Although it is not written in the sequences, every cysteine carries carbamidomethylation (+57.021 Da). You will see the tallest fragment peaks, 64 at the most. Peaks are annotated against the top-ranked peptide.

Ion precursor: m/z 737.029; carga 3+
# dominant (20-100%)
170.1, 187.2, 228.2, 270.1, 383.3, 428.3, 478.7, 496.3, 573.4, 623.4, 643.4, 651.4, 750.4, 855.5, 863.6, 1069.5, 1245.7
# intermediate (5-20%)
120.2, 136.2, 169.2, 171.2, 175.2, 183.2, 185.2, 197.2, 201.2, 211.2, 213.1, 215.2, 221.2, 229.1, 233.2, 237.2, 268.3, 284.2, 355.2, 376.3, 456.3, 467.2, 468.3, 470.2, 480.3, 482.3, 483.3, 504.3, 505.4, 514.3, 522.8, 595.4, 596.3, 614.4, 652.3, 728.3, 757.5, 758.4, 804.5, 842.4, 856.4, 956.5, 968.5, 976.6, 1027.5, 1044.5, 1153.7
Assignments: 120.2 is imm(F) | 136.2 is imm(Y) | 170.1 is b3++ | 175.2 is y1 | 215.2 is y2-NH3 | 237.2 is b2 | 428.3 is y7++ | 467.2 is b4 | 478.7 is b8++ | 480.3 is y4 | 514.3 is b9++ | 614.4 is b5 | 643.4 is y5 | 728.3 is b6 | 842.4 is b7 | 855.5 is y7 | 856.4 is y7 13C | 956.5 is b8 | 968.5 is y8 | 1027.5 is b9 | 1069.5 is y9
Assignment: VHTEFNNNALTLPDYFTGR - near certain
Modified residues: none; Molecular formula: C99H145N27O31; Calculated monoisotopic mass: 2208.0600 Da; Backbone bonds with an ion: 14 of 18; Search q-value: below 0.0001; Order not fixed by the main ion series: V1-H2, P13-D14, F16-G18

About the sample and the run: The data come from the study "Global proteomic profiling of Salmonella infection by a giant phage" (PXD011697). Origin (species): Salmonella phage SPN3US. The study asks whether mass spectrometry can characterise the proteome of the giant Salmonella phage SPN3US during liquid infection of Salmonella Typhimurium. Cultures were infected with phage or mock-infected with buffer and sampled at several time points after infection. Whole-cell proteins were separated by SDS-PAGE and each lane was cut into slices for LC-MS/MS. Cells pelleted, boiled in SDS buffer, separated on 12% SDS-PAGE, each lane cut into six slices, reduced (TCEP), alkylated (iodoacetamide), trypsin digested in gel; HPLC-ESI-MS/MS on Orbitrap Fusion Lumos. Recorded for this sample: material: cells; medium: M9CA medium with glucose. Cleaved with trypsin. Mass spectrometer: Orbitrap Fusion Lumos. Fragment m/z values are accurate only to about 0.5.